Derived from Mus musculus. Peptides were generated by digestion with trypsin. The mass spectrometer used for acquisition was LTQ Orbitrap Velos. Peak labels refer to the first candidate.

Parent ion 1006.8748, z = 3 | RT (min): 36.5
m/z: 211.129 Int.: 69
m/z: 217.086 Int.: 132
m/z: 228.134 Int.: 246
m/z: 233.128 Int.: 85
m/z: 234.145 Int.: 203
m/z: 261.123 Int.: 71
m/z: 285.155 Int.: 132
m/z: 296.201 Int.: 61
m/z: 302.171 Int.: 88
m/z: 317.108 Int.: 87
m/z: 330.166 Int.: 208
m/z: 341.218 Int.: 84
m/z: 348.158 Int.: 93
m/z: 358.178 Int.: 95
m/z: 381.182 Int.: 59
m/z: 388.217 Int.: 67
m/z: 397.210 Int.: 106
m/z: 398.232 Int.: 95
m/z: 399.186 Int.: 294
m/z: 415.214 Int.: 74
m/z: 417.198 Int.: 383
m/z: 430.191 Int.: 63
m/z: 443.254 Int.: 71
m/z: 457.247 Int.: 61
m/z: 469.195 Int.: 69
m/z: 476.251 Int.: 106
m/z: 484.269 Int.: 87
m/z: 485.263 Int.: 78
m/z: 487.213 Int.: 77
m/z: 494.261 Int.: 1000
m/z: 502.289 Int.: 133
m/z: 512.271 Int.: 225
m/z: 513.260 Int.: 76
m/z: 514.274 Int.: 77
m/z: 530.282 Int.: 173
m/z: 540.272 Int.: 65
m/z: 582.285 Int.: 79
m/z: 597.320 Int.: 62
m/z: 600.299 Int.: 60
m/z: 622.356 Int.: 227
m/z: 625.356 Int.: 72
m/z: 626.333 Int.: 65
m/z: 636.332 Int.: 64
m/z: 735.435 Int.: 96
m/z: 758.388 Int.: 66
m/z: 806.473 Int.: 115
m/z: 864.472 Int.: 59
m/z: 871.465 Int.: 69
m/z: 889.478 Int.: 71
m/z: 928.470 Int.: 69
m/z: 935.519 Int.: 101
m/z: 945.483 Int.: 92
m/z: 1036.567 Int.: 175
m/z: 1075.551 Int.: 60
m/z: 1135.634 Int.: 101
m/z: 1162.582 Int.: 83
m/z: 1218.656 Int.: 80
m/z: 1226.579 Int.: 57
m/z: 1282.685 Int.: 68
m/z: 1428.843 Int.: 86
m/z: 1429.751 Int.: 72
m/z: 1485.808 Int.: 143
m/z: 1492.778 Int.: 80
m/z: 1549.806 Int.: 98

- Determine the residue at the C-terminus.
  Lysine (K)

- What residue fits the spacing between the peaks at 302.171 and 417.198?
  Gap 115.027: aspartate (D), residue mass 115.027.

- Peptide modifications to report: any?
  Yes, the peptide has oxidation on M19.

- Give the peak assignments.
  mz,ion
228.13,int. IN
233.13,int. PY-CO
234.15,y(2)
261.12,int. PY
285.16,int. NIG
302.17,b(3)
317.11,int. GGSD
330.17,int. ITD
341.22,int. IIN
348.16,int. M[Oxidation]VT
358.18,int. PLM[Oxidation]
397.21,y(3)
399.19,b(4)-H2O
417.20,b(4)
457.25,int. PLM[Oxidation]V
476.25,y(4)-H2O
494.26,y(4)
502.29,a(5)
512.27,b(5)-H2O
530.28,b(5)
622.36,y(5)
625.36,b(6)-H2O
735.44,y(6)
806.47,y(7)
889.48,y(16)²⁺
935.52,y(8)
1036.57,y(9)
1135.63,y(10)

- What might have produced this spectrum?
  SITDIINIGIGGSDLGPLM[Oxidation]VTEALKPYSK, 0.99
Another precursor seems to contribute: YRLPSNVDQSALSC[Carbamidomethyl]SLSADGM[Oxidation]LTFSGPK (3+, m/z 1006.48): y(4) 388.22, y(6) 636.33, b(8) 945.48, y(12) 1226.58